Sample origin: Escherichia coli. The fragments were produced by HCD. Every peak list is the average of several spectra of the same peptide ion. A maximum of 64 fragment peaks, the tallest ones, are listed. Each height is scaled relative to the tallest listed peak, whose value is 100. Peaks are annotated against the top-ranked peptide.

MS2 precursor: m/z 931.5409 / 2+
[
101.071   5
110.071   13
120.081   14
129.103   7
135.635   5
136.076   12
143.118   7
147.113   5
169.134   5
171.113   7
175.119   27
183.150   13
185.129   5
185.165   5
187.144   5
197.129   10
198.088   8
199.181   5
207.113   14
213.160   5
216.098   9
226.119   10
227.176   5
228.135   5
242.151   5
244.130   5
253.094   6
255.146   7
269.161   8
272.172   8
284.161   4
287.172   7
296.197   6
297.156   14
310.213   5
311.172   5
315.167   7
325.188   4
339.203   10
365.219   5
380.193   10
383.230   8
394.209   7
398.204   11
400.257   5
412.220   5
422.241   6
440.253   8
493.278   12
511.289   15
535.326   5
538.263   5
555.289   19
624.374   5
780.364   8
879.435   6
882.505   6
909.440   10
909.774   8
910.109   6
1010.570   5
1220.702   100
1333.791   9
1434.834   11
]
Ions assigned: 175.119 y1 +R, 272.172 y2 +P, 555.289 y5 +PDA, 882.505 y8 +TLL, 1010.570 y9 +Q, 1220.702 y11 +PL, 1333.791 y12 +I, 1434.834 y13 +T, 216.098 b3 +AGS, 315.167 b4 +V, 255.146 y2-17, 538.263 y5-17, 198.088 b3-18, 297.156 b4-18, 511.289 b6-18, 624.374 b7-18, 101.071 a2, 287.172 a4, 185.165 internal VL-28, 199.181 internal LL-28, 213.160 internal VL, 226.119 internal GSV-18, 227.176 internal LL, 242.151 internal LQ, 244.130 internal GSV, 339.203 internal PLQ, 440.253 internal PLQT
Best candidate: AGSVLTIPLQTLLPDAPR
Conf.: firm
Lower-ranked matches: n/a
Mods: none | Theoretical neutral mass: 1861.0673 Da | Matched intensity: 54% | Bond coverage: 10 of 17 | Source protein: Probable L,D-transpeptidase YcfS (ycfS, P75954) | Taxon: Escherichia coli | Residues the ladder does not order: A1-S3, P8-L9, T11-L13, P14-A16